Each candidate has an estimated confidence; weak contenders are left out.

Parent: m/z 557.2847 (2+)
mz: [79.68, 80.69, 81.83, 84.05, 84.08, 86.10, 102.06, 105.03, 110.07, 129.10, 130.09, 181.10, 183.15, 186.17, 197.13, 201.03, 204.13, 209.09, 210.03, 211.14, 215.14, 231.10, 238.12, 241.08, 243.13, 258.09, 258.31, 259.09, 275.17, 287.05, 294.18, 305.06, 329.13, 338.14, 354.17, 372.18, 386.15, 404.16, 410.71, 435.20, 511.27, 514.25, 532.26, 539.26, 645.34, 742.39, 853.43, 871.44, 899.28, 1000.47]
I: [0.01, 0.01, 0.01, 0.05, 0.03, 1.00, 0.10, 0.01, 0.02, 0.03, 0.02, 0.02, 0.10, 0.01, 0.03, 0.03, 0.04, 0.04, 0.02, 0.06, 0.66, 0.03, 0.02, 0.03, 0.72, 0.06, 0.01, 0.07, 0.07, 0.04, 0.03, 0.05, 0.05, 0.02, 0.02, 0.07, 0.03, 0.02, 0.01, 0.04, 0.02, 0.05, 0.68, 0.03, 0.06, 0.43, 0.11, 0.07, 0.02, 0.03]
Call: LEEPLPC[Carbamidomethyl]AGK
Match confidence: 99%
PTMs: carbamidomethylation on C7
Formula: C48H80N12O16S
Explained intensity: 90%
Bonds covered: 8 of 9
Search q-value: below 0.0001
From protein: Uncharacterized protein (LtaPh_3300100, A0A640KW45)
Location: 188-197
Protein's organism: Leishmania tarentolae
Measured neutral mass: 1112.555 Da
Order not shown by the fragments: G9-K10
Fragment ions: 204.13 -> y2; 275.17 -> y3; 435.20 -> y4; 532.26 -> y5; 645.34 -> y6; 742.39 -> y7; 871.44 -> y8; 1000.47 -> y9; 243.13 -> b2; 372.18 -> b3; 129.10 -> y1-H2O; 130.09 -> y1-NH3; 853.43 -> y8-H2O; 354.17 -> b3-H2O; 215.14 -> a2; 183.15 -> PL-CO internal; 211.14 -> PL internal; 231.10 -> EE-CO internal; 241.08 -> EE-H2O internal; 258.09 -> PC[Carbamidomethyl] internal; 259.09 -> EE internal; 329.13 -> PC[Carbamidomethyl]A internal; 386.15 -> PC[Carbamidomethyl]AG internal; 539.26 -> PLPC[Carbamidomethyl]A internal; 84.05 -> Imm-E-H2O; 84.08 -> Imm-K-NH3; 86.10 -> Imm-L/I; 102.06 -> Imm-E

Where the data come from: Organisms in this study: Leishmania tarentolae and Trypanosoma cruzi cruzi. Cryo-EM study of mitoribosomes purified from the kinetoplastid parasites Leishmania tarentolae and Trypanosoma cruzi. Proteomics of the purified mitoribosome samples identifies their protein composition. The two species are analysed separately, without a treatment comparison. Cleavage enzyme: trypsin. Run on Q Exactive.